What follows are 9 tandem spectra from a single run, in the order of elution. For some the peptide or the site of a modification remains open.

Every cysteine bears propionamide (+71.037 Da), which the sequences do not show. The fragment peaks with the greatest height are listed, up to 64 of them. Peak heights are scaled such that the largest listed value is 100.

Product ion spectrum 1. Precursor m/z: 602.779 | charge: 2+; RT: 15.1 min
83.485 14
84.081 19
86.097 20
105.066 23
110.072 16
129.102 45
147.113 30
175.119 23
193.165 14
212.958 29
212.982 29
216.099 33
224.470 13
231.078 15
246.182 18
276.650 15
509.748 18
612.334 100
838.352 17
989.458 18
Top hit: SQM[Oxidation]TEPGPDVK
Confidence: very likely
Theoretical neutral mass: 1203.5442 Da
Share of listed intensity explained: 52%
Species: Bos taurus
Order taken from the database: S1-Q2, M3-E5, P6-D9
Annotated peaks: 84.08: imm(K-NH3), 129.10: y1-H2O+, 147.11: y1+, 216.10: b2+, 246.18: y2+, 612.33: y6+, 989.46: y9+

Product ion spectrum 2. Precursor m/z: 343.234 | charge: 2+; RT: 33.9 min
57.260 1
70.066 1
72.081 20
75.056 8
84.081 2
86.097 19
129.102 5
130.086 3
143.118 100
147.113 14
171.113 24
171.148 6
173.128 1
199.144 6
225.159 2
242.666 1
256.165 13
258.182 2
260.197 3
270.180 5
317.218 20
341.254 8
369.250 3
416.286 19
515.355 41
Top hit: GIVVGIK
Confidence: likely
Annotated peaks: 72.08: imm(V), 84.08: imm(K-NH3), 86.10: imm(L/I), 129.10: y1-H2O+, 130.09: y1-NH3+, 143.12: a2+, 147.11: y1+, 171.11: b2+, 171.15: int. VV-CO, 199.14: int. VV, 256.17: int. VVG, 258.18: y5++, 260.20: y2+, 270.18: b3+, 317.22: y3+, 341.25: a4+, 369.25: b4+, 416.29: y4+, 515.36: y5+

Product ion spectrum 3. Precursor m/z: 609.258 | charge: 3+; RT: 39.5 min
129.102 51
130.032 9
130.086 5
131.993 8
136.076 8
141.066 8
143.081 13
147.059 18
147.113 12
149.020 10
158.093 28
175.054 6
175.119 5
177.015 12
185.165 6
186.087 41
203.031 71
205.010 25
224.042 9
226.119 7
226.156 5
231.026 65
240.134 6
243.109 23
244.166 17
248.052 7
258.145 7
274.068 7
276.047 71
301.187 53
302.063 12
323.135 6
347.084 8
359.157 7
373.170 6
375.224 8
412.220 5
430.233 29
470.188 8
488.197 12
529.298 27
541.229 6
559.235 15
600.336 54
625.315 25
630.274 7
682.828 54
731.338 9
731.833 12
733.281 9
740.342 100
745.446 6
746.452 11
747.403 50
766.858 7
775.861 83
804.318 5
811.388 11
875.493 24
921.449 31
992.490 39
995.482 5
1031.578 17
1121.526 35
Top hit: unknown

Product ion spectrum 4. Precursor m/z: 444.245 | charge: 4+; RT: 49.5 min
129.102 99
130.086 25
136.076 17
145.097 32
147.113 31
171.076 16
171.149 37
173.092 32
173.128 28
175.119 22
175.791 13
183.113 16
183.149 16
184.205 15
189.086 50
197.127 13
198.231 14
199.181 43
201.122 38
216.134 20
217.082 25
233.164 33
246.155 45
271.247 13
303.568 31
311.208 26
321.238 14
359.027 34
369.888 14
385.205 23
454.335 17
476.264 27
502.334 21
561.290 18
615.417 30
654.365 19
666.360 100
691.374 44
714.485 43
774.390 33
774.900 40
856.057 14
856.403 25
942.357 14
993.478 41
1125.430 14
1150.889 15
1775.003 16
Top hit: ILSEPLKHSDFFNVK
Confidence: near certain
Theoretical neutral mass: 1772.9461 Da
Share of listed intensity explained: 33%
Species: Bos taurus
Order taken from the database: S3-E4, P5-L6, F11-V14
Annotated peaks: 129.10: y1-H2O+, 130.09: y1-NH3+, 147.11: y1+, 199.18: a2+, 385.21: y6++, 561.29: y9++, 654.37: y5+, 666.36: y11++, 774.39: y13++, 856.40: y7+, 993.48: y8+

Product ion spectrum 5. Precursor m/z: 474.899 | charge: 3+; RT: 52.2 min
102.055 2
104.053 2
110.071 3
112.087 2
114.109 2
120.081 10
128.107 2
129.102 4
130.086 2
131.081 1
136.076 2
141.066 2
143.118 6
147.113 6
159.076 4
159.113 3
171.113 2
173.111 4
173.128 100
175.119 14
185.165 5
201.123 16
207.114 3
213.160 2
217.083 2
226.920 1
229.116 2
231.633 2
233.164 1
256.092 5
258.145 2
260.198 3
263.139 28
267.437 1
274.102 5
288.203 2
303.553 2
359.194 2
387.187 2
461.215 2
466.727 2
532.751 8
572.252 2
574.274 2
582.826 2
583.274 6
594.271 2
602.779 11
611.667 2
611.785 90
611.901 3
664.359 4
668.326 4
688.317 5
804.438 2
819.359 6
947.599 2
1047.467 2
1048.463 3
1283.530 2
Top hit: SLGTDLMNEMRR
Confidence: very likely
Theoretical neutral mass: 1421.6755 Da
Share of listed intensity explained: 73%
Species: Bos taurus
Order taken from the database: D5-E9, M10-R11
Annotated peaks: 102.06: imm(E), 104.05: imm(M), 112.09: imm(R-NH3), 131.08: int. GT-CO, 141.07: int. GT-H2O, 143.12: int. LG-CO, 159.08: int. GT, 171.11: int. LG, 173.13: a2+, 175.12: y1+, 201.12: b2+, 217.08: int. TD, 229.12: int. DL, 231.63: y3++, 256.09: int. GTD-H2O, 258.15: b3+, 274.10: int. GTD, 359.19: b4+, 387.19: int. LGTD, 466.73: y7-NH3++, 532.75: y8++, 574.27: y4-NH3+, 583.27: y9++, 602.78: y10-H2O++, 611.79: y10++, 668.33: y11++, 688.32: y5-NH3+, 819.36: y6-NH3+, 1047.47: y8-NH3+

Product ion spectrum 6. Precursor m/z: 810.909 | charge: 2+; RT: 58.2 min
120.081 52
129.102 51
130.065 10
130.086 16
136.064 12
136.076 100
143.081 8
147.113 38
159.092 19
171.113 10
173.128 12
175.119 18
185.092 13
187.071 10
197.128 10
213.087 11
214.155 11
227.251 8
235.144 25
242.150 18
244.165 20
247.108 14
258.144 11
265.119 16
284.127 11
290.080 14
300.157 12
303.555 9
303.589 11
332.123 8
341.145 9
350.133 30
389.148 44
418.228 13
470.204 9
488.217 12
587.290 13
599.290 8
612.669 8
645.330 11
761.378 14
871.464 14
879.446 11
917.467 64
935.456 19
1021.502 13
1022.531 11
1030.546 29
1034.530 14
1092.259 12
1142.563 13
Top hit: unknown

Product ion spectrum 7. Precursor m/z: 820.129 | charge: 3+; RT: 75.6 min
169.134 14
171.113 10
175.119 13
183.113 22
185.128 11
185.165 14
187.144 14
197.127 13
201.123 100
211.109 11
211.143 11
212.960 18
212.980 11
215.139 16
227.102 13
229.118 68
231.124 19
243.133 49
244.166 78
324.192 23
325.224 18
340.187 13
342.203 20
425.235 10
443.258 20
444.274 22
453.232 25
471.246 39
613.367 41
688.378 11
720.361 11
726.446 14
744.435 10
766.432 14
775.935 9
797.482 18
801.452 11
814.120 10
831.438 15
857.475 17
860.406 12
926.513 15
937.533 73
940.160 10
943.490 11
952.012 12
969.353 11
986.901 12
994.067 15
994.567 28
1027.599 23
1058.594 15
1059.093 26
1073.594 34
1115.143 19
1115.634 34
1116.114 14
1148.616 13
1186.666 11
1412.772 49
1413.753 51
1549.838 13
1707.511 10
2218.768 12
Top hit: unknown

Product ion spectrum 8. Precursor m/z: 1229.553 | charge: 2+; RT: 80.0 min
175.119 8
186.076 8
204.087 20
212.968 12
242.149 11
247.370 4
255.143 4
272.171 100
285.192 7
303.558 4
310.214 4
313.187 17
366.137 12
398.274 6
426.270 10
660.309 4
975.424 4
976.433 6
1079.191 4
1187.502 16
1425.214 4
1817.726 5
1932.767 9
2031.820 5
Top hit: no reliable match

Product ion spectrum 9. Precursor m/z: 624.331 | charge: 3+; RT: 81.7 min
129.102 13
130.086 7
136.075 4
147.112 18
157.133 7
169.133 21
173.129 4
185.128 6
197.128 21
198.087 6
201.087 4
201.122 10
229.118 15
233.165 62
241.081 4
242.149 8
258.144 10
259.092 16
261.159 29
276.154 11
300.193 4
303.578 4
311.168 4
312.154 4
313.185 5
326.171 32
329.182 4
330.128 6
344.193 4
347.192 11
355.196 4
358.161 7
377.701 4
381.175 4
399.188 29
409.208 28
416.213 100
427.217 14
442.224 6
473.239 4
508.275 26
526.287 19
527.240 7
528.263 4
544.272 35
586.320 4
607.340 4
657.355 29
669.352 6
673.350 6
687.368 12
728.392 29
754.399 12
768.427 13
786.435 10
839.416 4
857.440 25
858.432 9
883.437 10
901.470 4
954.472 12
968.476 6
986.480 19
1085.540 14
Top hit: no confident match

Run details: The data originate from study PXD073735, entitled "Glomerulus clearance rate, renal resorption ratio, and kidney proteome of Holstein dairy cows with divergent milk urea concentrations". The sample under study is from Bos taurus. The sample: strain: German Holstein; material: kidney cortex and medulla; medium: total mixed ration, 15% crude protein. Protease used: trypsin. Mass spectrometer used: Q Exactive HF.